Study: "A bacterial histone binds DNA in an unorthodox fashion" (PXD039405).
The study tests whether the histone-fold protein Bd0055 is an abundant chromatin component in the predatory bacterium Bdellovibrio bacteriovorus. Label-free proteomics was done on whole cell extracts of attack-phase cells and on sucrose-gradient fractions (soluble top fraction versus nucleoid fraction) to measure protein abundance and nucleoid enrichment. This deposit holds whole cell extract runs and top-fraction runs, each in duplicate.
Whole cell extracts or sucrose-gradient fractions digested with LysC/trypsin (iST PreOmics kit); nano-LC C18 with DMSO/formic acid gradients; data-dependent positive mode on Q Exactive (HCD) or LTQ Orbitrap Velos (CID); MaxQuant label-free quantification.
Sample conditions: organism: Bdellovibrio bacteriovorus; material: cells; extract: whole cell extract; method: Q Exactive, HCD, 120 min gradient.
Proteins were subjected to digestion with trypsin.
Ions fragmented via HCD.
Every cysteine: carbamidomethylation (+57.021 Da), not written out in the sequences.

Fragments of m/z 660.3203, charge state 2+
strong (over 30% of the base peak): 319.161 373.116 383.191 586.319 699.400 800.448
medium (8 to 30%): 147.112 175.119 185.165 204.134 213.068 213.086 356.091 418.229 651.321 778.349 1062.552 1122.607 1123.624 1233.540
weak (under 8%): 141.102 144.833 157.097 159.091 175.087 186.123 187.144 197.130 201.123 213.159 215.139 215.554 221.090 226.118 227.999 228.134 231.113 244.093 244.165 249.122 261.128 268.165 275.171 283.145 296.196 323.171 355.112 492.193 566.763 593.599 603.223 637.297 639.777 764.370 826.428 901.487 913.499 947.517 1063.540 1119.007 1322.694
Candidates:
#1 CPDFTLPAVDGK (0.99)
Precursor mass error: +2.5 ppm; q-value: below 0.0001; Species: Bdellovibrio bacteriovorus; Precursor neutral mass: 1318.626 Da; Residues the ladder does not order: C1-P2, P7-A8
Fragment assignments: [(147.112, "y1"), (204.134, "y2"), (319.161, "y3"), (418.229, "y4"), (586.319, "y6"), (699.400, "y7"), (800.448, "y8"), (947.517, "y9"), (1062.552, "y10"), (373.116, "b3"), (186.123, "y2-H2O"), (603.223, "b5-H2O"), (187.144, "internal TL-CO"), (197.130, "internal TL-H2O"), (213.086, "internal PD"), (215.139, "internal TL"), (231.113, "internal FT-H2O"), (249.122, "internal FT"), (268.165, "internal PAV"), (383.191, "internal PAVD")]